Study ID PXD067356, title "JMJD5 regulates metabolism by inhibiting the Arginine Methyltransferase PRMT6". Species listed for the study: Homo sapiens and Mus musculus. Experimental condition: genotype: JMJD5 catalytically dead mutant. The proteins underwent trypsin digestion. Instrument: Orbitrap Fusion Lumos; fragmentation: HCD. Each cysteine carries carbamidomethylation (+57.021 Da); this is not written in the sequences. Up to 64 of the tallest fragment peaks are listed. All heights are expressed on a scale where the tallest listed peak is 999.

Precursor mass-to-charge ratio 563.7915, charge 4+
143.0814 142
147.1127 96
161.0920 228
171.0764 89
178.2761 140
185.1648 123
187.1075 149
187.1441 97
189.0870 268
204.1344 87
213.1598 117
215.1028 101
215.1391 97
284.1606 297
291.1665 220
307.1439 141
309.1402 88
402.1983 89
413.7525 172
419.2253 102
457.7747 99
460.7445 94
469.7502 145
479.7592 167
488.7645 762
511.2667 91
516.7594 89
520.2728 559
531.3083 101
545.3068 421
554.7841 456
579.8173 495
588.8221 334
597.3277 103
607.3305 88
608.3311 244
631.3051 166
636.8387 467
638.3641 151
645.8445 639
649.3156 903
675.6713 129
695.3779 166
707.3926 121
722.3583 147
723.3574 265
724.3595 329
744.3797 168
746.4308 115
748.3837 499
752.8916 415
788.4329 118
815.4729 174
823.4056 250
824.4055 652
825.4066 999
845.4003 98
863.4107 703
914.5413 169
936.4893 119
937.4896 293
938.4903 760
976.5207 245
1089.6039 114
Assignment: IPRHELTEISNVDVETQSGK
Match probability: 99%
Mods: none
Cleavages seen: 13 of 19
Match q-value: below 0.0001
Protein match: Neuroblast differentiation-associated protein AHNAK (AHNAK, Q09666)
Species: Homo sapiens
Measured neutral mass: 2251.137 Da
Residues whose order the peaks leave open: I1-L6, T7-E8
Interpreted peaks:
  649.3156 y6
  488.7645 b8 2+
  863.4107 y8
  645.8445 b11 2+
  520.2728 y5
  748.3837 y7
  579.8173 b10-H2O 2+
  636.8387 b11-H2O 2+
  545.3068 b9 2+
  752.8916 b13 2+
  588.8221 b10 2+
  976.5207 b8
  291.1665 y3
  744.3797 b13-NH3 2+
  479.7592 b8-H2O 2+
  631.3051 y6-H2O
  695.3779 b12 2+
  187.1075 y2-NH3
  746.4308 b6
  1089.6039 b9
  419.2253 y4
  215.1028 internal VD
  845.4003 y8-H2O
  187.1441 internal LT-CO
  215.1391 internal LT
  147.1127 y1
  402.1983 y4-NH3
  204.1344 y2